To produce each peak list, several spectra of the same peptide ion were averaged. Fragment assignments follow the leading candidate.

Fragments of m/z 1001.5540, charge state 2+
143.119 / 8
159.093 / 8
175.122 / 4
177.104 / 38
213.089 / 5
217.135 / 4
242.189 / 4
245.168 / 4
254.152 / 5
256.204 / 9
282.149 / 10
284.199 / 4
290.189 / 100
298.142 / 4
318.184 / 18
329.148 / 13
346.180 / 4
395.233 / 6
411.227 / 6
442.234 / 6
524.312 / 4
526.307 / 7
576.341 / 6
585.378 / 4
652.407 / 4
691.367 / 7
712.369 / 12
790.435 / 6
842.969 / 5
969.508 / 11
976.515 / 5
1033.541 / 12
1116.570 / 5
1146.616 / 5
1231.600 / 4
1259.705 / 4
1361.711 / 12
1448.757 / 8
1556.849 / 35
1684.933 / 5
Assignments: 576.341: y5, 691.367: y6, 790.435: y7, 976.515: y8, 1033.541: y9, 1146.616: y10, 1259.705: y11, 1556.849: y14, 1684.933: y15, 842.969: y15++, 318.184: b2, 242.189: y2-H2O, 526.307: b4-NH3, 177.104: a1, 290.189: a2, 284.199: LLG internal, 298.142: PAE internal, 411.227: PAEL internal, 524.312: PAELL internal, 159.093: W immonium
Top candidate: [Carbamidomethyl]-FIKPAELLGWVDQTSLK, confident
Modified residues: carbamidomethylation on the N-terminus
Formula: C94H148N22O26
Calculated mass: 2001.0935 Da
Explained intensity: 67%
Source protein: Ubiquinone biosynthesis O-methyltransferase (ubiG, P17993)
Organism: Escherichia coli

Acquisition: The sample material stems from Escherichia coli. MS2 fragmentation method: HCD.